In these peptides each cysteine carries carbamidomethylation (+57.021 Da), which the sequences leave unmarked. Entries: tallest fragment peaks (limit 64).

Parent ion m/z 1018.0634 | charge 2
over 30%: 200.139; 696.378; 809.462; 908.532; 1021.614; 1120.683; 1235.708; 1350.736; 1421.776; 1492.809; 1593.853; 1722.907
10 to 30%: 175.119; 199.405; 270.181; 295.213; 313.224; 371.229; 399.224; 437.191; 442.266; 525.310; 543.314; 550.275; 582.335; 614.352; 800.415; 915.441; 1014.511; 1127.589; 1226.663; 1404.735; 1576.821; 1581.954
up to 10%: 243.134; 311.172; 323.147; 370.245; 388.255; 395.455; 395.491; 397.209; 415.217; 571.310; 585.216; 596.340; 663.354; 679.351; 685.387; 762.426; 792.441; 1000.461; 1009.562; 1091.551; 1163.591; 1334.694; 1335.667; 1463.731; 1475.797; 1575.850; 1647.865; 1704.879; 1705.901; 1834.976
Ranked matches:
#1 AKIETAADDVLVINGHQIK: almost certain
Mods: none
Calculated mass: 2034.1110 Da
Cleavages seen: 15 of 18
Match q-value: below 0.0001
Measured neutral mass: 2034.112 Da
Stretches of unproven order: A1-K2, Q17-K19
Ions assigned: b2 at 200.139, int. IE at 243.134, b3-H2O at 295.213, b3 at 313.224, int. GHQ at 323.147, y3-H2O at 370.245, y3-NH3 at 371.229, y3 at 388.255, int. IETA at 415.217, int. NGHQ at 437.191, b4 at 442.266, y4 at 525.310, b5 at 543.314, y5 at 582.335, b6-H2O at 596.340, b6 at 614.352, y6-NH3 at 679.351, b7 at 685.387, y6 at 696.378, y7-NH3 at 792.441, b8 at 800.415, y7 at 809.462, y8 at 908.532, b9 at 915.441, b10 at 1014.511, y9 at 1021.614, y10 at 1120.683, b11 at 1127.589, b12 at 1226.663, y11 at 1235.708, y12 at 1350.736, y13-NH3 at 1404.735, y13 at 1421.776, y14-NH3 at 1475.797, y14 at 1492.809, y15-H2O at 1575.850, y15-NH3 at 1576.821, y15 at 1593.853, b16 at 1647.865, y16-H2O at 1704.879, y16 at 1722.907

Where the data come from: Recorded for this sample: organism: Treponema phagedenis; material: cell pellet. Protein digestion was performed with trypsin. Measured on Q Exactive.